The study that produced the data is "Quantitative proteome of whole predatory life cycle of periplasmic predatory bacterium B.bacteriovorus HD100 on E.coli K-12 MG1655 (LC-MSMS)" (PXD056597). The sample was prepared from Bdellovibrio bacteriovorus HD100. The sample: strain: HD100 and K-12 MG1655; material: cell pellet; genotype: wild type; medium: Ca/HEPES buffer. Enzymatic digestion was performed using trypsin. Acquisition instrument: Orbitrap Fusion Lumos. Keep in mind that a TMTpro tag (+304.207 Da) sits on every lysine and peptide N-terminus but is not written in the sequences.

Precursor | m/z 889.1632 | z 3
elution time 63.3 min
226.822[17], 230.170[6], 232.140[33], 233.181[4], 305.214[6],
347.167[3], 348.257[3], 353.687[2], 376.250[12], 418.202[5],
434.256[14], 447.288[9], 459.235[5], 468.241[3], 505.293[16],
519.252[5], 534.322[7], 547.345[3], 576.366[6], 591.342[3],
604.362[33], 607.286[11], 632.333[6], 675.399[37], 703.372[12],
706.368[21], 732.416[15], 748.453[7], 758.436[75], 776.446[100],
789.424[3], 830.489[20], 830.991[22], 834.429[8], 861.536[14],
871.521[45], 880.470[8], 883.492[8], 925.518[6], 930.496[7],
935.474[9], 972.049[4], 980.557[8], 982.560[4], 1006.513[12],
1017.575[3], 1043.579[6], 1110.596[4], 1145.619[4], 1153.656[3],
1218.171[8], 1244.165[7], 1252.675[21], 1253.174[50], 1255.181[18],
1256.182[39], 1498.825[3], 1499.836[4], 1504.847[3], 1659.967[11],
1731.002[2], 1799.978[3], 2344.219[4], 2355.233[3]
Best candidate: AASGDQTAPSKLNIALTADGR (0.99)
Formula: C101[13C]14H195N29[15N]4O38
Calculated mass: 2664.4692 Da
Intensity explained: 30%
Bonds covered: 17 of 20
Neutral mass: 2664.468 Da
Identified fragments:
232.140 → y2
347.167 → y3
418.202 → y4
519.252 → y5
632.333 → y6
703.372 → y7
930.496 → y9
1043.579 → y10
1659.967 → y13
830.489 → y13^2
1731.002 → y14
980.557 → y16^2
1145.619 → y20^2
376.250 → b1
447.288 → b2
534.322 → b3
591.342 → b4
706.368 → b5
834.429 → b6
935.474 → b7
1006.513 → b8
925.518 → b13^2
1017.575 → b15^2
972.049 → y16-17^2
348.257 → a1
883.492 → precursor-17^3
305.214 → intact tag
830.991 → y13^2 13C